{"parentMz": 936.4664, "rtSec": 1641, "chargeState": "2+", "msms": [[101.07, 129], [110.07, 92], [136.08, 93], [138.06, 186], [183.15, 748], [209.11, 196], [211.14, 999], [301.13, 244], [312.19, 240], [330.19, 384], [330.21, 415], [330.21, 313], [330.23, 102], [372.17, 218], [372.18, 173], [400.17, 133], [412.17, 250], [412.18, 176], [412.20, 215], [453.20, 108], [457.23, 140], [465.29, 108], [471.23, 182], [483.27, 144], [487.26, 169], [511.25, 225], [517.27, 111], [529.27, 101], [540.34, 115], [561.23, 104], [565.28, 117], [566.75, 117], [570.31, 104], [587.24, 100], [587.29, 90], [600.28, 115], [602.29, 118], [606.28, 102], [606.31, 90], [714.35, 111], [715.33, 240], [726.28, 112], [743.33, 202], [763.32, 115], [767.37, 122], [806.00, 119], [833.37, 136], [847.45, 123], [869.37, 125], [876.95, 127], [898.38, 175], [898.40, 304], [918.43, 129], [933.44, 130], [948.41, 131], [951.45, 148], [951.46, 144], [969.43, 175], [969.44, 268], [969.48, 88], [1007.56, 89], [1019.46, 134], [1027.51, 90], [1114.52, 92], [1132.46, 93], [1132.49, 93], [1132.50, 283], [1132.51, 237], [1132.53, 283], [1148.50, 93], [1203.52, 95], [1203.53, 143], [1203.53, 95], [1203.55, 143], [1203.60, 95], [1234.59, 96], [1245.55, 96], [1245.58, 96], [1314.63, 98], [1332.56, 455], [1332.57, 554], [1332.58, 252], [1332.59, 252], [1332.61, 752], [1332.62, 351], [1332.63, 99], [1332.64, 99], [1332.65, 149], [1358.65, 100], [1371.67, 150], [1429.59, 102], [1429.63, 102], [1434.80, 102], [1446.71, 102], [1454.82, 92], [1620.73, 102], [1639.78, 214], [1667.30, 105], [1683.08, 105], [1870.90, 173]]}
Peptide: SPGQEVYHAYAEPLPIT
Chance of being right: 98%
PTMs: none | Elemental formula: C86H126N20O27 | Precursor mass error: +4.3 ppm | Matched intensity: 20% | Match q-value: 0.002 | Organism: Homo sapiens | Measured neutral mass: 1870.918 Da | Residues whose order the peaks leave open: S1-H8
Assignments: Imm-Q at 101.07; Imm-H at 110.07; Imm-Y at 136.08; y3-H2O at 312.19; y3 at 330.21; y5 at 540.34; b10²⁺ at 566.75; b11²⁺ at 602.29; b13²⁺ at 715.33; b7-H2O at 743.33; b16²⁺ at 876.95; b8 at 898.40; b9-H2O at 951.45; b9 at 969.44; b10 at 1132.50; b11 at 1203.55; b12 at 1332.58; b13 at 1429.63; b15 at 1639.78

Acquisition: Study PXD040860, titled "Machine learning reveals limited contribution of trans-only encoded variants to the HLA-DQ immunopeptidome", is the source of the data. The analysed material came from Homo sapiens. Recorded for this sample: run type: fraction series; strain: IHW09043; material: HLA-homozygous B lymphoblastoid cells; medium: RPMI with 15% fetal bovine serum and sodium pyruvate; extract: HLA-DQ-bound peptides (SPVL3 antibody affinity eluate); fraction: RP-HPLC fraction 22. Digestion protocol: none (no protease). MS used: TripleTOF 5600.